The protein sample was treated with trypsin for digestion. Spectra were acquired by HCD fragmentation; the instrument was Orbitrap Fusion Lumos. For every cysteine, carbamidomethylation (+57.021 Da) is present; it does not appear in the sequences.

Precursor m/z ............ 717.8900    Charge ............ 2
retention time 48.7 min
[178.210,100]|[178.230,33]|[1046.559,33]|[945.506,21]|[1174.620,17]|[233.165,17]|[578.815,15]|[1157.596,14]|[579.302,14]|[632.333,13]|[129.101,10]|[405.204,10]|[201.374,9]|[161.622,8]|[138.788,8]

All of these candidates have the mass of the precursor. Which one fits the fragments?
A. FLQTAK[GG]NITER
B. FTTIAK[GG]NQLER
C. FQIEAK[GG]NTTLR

A, peptide FLQTAK[GG]NITER. Ion types: b and y; matched: 5 for A, 0 for B and 1 for C.

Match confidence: 99%
Marked peaks:
mz,ion
233.165,a2
405.204,y3
578.815,y9-H2O++
579.302,y9-NH3++
632.333,y5
945.506,y7
1046.559,y8
1157.596,y9-NH3
1174.620,y9